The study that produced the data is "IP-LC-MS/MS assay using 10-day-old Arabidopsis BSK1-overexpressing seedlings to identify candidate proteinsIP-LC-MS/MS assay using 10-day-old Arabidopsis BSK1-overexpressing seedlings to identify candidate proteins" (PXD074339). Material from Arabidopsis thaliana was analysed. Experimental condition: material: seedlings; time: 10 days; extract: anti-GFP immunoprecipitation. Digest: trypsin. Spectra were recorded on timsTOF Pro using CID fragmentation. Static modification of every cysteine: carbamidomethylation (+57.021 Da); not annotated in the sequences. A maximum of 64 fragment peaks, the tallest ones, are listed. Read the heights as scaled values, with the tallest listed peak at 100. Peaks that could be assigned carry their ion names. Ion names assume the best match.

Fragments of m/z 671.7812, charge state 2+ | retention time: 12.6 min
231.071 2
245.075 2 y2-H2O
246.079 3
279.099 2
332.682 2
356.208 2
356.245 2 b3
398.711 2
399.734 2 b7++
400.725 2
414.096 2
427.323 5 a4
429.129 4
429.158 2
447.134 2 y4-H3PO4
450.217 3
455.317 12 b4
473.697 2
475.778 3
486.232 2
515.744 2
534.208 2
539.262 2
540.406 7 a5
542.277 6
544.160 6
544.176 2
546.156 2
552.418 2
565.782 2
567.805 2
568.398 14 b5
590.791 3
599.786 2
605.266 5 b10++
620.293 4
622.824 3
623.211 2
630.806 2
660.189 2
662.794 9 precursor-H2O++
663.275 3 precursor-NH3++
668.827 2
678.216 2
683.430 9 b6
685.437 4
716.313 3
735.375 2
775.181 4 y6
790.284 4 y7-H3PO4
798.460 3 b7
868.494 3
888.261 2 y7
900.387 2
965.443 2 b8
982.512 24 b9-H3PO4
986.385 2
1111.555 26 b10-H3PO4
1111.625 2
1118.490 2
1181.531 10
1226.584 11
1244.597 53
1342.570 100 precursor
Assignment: RKAVIDDS(ph)DED
Match probability: 0.98
Calculated mass: 1341.5450 Da; Precursor mass error: +2.2 ppm; Cleavages seen: 7 of 10; Stretches of unproven order: R1-A3, D9-E10